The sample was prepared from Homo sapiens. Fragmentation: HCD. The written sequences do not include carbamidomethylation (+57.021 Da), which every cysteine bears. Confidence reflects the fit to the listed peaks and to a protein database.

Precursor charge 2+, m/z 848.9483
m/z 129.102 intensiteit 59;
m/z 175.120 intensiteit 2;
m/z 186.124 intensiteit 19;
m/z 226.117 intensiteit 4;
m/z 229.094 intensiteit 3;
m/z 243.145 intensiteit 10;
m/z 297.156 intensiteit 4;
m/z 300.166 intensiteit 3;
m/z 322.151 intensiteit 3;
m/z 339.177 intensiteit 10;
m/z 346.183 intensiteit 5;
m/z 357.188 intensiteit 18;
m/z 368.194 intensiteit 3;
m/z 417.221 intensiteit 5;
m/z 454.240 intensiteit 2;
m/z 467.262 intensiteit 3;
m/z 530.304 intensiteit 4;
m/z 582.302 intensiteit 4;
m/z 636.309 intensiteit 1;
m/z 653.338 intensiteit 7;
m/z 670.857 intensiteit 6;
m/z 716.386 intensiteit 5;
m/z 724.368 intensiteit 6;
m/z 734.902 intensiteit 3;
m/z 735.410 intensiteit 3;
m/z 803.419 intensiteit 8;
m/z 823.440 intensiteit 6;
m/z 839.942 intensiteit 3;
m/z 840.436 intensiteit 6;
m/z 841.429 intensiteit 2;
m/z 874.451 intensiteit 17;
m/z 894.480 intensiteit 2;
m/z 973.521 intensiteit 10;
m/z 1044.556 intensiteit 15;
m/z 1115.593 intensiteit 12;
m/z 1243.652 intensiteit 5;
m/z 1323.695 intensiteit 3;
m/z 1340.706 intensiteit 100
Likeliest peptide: GGGGKPQAAVASWLAGGGR
Reliability: 99%
PTMs: none
Theoretical neutral mass: 1695.8805 Da
Organism: Homo sapiens
Observed mass: 1695.882 Da
Residues the ladder does not order: none
Ion assignments:
m/z 129.102 intensiteit 59 = ?;
m/z 175.120 intensiteit 2 = y1;
m/z 186.124 intensiteit 19 = internal GK;
m/z 226.117 intensiteit 4 = internal PQ;
m/z 229.094 intensiteit 3 = b4;
m/z 243.145 intensiteit 10 = internal GGK;
m/z 297.156 intensiteit 4 = internal PQA;
m/z 300.166 intensiteit 3 = internal GGGK;
m/z 322.151 intensiteit 3 = ?;
m/z 339.177 intensiteit 10 = b5-18;
m/z 346.183 intensiteit 5 = y4;
m/z 357.188 intensiteit 18 = b5;
m/z 368.194 intensiteit 3 = internal PQAA;
m/z 417.221 intensiteit 5 = y5;
m/z 454.240 intensiteit 2 = b6;
m/z 467.262 intensiteit 3 = internal PQAAV;
m/z 530.304 intensiteit 4 = y6;
m/z 582.302 intensiteit 4 = b7;
m/z 636.309 intensiteit 1 = b8-17;
m/z 653.338 intensiteit 7 = b8;
m/z 670.857 intensiteit 6 = y14^2+;
m/z 716.386 intensiteit 5 = y7;
m/z 724.368 intensiteit 6 = b9;
m/z 734.902 intensiteit 3 = y15^2+;
m/z 735.410 intensiteit 3 = y15^2+ isotope;
m/z 803.419 intensiteit 8 = y8;
m/z 823.440 intensiteit 6 = b10;
m/z 839.942 intensiteit 3 = precursor-18^2+;
m/z 840.436 intensiteit 6 = precursor-17^2+;
m/z 841.429 intensiteit 2 = ?;
m/z 874.451 intensiteit 17 = y9;
m/z 894.480 intensiteit 2 = b11;
m/z 973.521 intensiteit 10 = y10;
m/z 1044.556 intensiteit 15 = y11;
m/z 1115.593 intensiteit 12 = y12;
m/z 1243.652 intensiteit 5 = y13;
m/z 1323.695 intensiteit 3 = y14-17;
m/z 1340.706 intensiteit 100 = y14